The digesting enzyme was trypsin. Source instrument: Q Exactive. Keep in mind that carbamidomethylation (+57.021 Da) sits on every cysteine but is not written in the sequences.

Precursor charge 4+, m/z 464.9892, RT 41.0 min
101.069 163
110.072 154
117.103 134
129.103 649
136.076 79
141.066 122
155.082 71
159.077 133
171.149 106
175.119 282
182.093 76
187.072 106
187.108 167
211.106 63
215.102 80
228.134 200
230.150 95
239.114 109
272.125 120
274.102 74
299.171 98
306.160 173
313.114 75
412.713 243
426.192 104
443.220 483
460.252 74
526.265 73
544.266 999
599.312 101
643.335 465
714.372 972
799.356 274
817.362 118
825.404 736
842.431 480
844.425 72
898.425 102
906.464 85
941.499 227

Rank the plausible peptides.
TKGEAGTGDVVQAVTHMR
Confidence: 0.98
Competing matches: none

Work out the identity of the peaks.
714.372  y6
825.404  y7-NH3
443.220  y3
842.431  y7
643.335  y5
175.119  y1
799.356  b9-H2O
412.713  y7-H2O++
941.499  y8
228.134  internal-VQ
306.160  y2
187.108  internal-DV-CO
101.069  immonium Q
110.072  immonium H
159.077  internal-GT
141.066  internal-GT-H2O
272.125  internal-GDV
817.362  b9
239.114  internal-TH
187.072  internal-GE
426.192  y3-NH3
898.425  b10-H2O
299.171  internal-VQA
230.150  b2
215.102  internal-DV
182.093  y4+++
274.102  internal-TGD
526.265  b6-H2O